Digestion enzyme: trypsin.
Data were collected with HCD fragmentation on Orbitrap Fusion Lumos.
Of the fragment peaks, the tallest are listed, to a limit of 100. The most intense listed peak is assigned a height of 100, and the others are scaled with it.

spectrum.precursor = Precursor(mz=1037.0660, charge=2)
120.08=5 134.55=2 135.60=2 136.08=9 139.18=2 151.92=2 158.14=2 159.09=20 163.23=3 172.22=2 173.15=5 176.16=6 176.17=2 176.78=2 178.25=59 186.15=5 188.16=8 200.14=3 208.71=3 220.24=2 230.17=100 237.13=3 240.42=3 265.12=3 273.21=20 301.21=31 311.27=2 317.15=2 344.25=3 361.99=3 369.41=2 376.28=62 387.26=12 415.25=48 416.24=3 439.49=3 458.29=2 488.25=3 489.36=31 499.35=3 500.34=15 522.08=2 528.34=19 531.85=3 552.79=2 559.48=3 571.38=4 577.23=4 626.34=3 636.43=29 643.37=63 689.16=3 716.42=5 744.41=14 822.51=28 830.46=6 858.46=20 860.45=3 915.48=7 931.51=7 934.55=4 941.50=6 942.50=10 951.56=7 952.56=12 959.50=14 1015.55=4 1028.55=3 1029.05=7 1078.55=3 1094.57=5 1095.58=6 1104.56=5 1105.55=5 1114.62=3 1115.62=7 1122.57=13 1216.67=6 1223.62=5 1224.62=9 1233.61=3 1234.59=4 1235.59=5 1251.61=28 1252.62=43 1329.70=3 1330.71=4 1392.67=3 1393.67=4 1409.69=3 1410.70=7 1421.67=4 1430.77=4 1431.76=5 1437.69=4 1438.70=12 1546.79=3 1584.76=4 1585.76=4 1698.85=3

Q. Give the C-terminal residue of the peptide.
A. Lysine, K.

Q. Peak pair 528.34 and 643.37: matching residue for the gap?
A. The step is 115.03; aspartate (D) has residue mass 115.03 and matches it.

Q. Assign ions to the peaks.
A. y1+ +K[TMT6plex] 376.28, y2+ +I 489.36, y3+ +F 636.43, y4+ +W 822.51, y5+ +E 951.56, y6+ +Y 1114.62, y9+ +TNT 1430.77, b1+ +[TMT6plex]-A 301.21, b2+ +N 415.25, b3+ +L 528.34, b4+ +D 643.37, b5+ +T 744.41, b6+ +N 858.46, b7+ +T 959.50, b8+ +Y 1122.57, b9+ +E 1251.61, b10+ +W 1437.69, b11+ +F 1584.76, b4-NH3+ 626.34, b7-H2O+ 941.50, b8-H2O+ 1104.56, b8-NH3+ 1105.55, b9-H2O+ 1233.61, b9-NH3+ 1234.59, a1+ 273.21, a2+ 387.26, a3+ 500.34, a5+ 716.42, a6+ 830.46, a7+ 931.51, a8+ 1094.57, a9+ 1223.62, a10+ 1409.69, precursor-NH3++ 1028.55, TY-CO internal 237.13, TY internal 265.12, TNT internal 317.15, imm F 120.08, imm Y 136.08, imm W 159.09, whole tag 230.17, precursor-NH3++ isotope 1029.05, a8+ isotope 1095.58, b9-NH3+ isotope 1235.59, y9+ isotope 1431.76, b11+ isotope 1585.76

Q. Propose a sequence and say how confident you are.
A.
1. [TMT6plex]-ANLDTNTYEWFIK[TMT6plex], very strong, 99%

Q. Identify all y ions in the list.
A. y1, y2, y3, y4, y5, y6 and y9.

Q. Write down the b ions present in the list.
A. b1, b2, b3, b4, b5, b6, b7, b8, b9, b10 and b11.

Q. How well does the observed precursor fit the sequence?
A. The error is +9.2 ppm relative to the theoretical m/z of 1037.0565.